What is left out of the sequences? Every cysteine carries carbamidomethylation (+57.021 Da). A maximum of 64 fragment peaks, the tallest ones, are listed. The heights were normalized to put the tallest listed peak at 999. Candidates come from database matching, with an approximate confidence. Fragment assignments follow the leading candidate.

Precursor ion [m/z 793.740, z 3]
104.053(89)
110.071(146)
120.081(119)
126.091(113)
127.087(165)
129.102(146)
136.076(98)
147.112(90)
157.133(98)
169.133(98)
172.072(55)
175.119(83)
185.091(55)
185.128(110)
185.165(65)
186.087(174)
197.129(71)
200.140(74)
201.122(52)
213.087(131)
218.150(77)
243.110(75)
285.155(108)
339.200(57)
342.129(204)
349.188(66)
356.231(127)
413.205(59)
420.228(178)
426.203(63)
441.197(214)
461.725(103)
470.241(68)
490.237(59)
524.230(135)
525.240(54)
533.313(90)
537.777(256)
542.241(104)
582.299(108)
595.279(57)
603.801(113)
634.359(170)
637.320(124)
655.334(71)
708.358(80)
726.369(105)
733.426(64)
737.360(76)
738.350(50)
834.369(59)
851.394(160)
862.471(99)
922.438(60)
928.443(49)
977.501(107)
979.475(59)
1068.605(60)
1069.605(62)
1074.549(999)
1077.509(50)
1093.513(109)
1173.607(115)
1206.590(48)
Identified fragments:
y1 147.11
y2 218.15
y3 349.19
y4 420.23
y5 533.31
y6 634.36
y7 733.43
y8 862.47
y9 977.50
y10 1074.55
y10^2+ 537.78
y11 1173.61
b2 185.13
b3 356.23
b6 737.36
b7 851.39
b7^2+ 426.20
b8 922.44
b8^2+ 461.73
b9 979.48
b9^2+ 490.24
b10 1093.51
b11 1206.59
b11^2+ 603.80
y1-18 129.10
y2-18 200.14
y2-17 201.12
b3-17 339.20
b7-17 834.37
b11-17^2+ 595.28
a2 157.13
internal VP-28 169.13
internal GN 172.07
internal PD-28 185.09
internal NA 186.09
internal VP 197.13
internal PD 213.09
internal NAG 243.11
internal GNL 285.16
internal PDE 342.13
internal VPDE 441.20
internal PDEVT 542.24
internal PDEVTI 655.33
immonium M 104.05
immonium Y 136.08
Leading candidate: LAK[+43.0058]SYMNAGNLVPDEVTIAMAK
Match probability: 0.65
Competing matches: [+43.0058]-LAKSYMNAGNLVPDEVTIAMAK (0.20)
Observed mass: 2378.198 Da

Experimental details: The sample is from Streptomyces coelicolor. The sample was digested using trypsin. The instrument was Q Exactive HF-X, and the fragmentation method was HCD.